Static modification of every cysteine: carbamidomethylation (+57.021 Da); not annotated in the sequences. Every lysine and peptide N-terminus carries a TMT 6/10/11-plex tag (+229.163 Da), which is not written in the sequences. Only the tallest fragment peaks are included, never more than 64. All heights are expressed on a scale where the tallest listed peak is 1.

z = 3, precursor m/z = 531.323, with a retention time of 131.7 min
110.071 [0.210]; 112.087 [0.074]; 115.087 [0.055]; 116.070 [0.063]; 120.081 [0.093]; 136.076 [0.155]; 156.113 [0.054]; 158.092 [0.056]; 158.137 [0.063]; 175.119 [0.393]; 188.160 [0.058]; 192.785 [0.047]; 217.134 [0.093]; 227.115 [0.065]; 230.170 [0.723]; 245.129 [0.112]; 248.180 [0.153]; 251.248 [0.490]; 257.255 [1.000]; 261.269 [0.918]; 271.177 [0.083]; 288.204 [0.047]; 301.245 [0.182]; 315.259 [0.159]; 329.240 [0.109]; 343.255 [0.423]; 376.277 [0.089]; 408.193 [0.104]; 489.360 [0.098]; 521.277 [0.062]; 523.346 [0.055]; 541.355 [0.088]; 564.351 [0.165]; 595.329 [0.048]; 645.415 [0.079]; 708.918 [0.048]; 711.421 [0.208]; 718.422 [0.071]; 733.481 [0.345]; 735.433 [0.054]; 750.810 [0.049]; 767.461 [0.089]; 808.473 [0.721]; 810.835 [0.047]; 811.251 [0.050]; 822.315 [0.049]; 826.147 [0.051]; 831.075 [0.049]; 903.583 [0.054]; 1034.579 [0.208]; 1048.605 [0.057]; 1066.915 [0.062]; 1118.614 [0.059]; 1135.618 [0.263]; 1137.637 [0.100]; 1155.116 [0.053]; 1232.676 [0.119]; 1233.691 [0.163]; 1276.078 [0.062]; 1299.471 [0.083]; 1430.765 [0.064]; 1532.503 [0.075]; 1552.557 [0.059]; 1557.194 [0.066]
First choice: LPTSRPFYLLR - 99%
Chemical formula: C73[13C]4H123N18[15N]O17; Cleavages seen: 7 of 10; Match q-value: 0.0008
Assignments: Imm-R-NH3 at 112.09 | Imm-F at 120.08 | Imm-Y at 136.08 | y1-NH3 at 158.09 | y1 at 175.12 | whole tag at 230.17 | y2-NH3 at 271.18 | y2 at 288.20 | a1 at 315.26 | b1 at 343.26 | internal PFY at 408.19 | internal PFYL at 521.28 | b3-H2O at 523.35 | b3 at 541.36 | y4 at 564.35 | y5 at 711.42 | b5-NH3 at 767.46 | y6 at 808.47 | y8-NH3 at 1034.58 | y9-NH3 at 1135.62 | y10-NH3 at 1232.68

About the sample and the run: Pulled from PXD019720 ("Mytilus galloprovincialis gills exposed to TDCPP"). The sample derives from Mytilus galloprovincialis. Recorded for this sample: run type: fraction series; material: gills; mixed conditions: control, solvent control (acetone) and TDCPP 10 µg/L at 7 and 28 days; extract: high pH reversed-phase peptide fraction; fraction: fraction 8. Proteolysis: trypsin. Source instrument: LTQ Orbitrap Elite.